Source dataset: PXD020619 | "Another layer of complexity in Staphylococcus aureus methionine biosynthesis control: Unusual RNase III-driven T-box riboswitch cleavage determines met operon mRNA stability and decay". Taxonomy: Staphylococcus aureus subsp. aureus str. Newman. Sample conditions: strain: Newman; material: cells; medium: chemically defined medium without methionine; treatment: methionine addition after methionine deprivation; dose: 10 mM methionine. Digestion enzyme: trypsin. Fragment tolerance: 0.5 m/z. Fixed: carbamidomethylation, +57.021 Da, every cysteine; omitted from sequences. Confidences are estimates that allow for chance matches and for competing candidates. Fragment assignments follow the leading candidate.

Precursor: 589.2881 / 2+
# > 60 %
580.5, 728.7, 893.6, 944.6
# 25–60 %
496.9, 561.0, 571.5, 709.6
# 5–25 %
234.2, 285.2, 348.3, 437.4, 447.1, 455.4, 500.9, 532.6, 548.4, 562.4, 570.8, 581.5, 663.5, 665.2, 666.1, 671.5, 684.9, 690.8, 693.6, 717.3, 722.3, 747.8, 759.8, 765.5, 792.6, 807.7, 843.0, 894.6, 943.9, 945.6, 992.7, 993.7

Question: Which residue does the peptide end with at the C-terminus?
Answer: Lysine, i.e. K.

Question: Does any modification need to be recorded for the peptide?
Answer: No, none to report.

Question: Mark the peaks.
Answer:
234.2	y2+
285.2	b3+
496.9	y9++
532.6	y10++
548.4	y5+
580.5	precursor-H2O++
663.5	y6+
792.6	y7+
893.6	y8+
894.6	y8+ 13C
944.6	b9+
945.6	b9+ 13C
992.7	y9+
993.7	y9+ 13C

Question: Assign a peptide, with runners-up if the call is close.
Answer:
#1 NAVTEDKADSK (confident, 99%)

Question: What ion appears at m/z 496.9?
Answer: Peak at m/z 496.9, assigned y9++: the last 9 residues (VTEDKADSK), charge 2+.